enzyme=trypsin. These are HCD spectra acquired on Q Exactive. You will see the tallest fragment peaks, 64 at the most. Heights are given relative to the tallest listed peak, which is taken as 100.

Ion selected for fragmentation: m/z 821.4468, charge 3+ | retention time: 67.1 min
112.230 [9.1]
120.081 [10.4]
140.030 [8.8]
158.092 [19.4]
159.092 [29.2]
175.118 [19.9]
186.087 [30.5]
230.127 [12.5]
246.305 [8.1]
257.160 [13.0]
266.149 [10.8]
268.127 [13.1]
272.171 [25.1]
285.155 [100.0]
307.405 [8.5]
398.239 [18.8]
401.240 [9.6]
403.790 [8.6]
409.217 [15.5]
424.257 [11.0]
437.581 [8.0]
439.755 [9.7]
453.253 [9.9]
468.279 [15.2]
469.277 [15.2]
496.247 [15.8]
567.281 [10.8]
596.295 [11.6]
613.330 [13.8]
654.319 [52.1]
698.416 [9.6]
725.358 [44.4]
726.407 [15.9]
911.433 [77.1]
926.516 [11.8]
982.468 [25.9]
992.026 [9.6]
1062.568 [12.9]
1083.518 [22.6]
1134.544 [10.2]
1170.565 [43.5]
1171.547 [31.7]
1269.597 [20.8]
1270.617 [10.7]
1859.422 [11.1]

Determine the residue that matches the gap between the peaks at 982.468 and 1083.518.
Gap 101.050: threonine (T), residue mass 101.048.

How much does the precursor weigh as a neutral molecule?
2461.319 Da, from (m/z − 1.00728) × 3.

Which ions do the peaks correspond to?
Imm-F = 120.081, a(2) = 158.092, Imm-W = 159.092, y(1) = 175.118, b(2) = 186.087, a(3) = 257.160, b(3)-17 = 268.127, b(3) = 285.155, b(4) = 398.239, internal LVST = 401.240, y(3) = 409.217, internal PVSAL = 468.279, b(5) = 469.277, y(4) = 496.247, y(5) = 567.281, b(7)-17 = 596.295, b(7) = 613.330, y(6) = 654.319, a(8) = 698.416, y(7) = 725.358, b(8) = 726.407, y(8) = 911.433, y(9) = 982.468, y(10) = 1083.518, y(11) = 1170.565

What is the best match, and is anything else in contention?
NAVLASGLPVSALVSTAWASASSFR 90%

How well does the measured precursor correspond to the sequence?
The theoretical m/z is 821.4395, which gives an error of +8.9 ppm.

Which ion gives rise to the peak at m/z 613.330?
m/z 613.330 is identified as b(7), representing the first 7 residues (NAVLASG), charge 1+.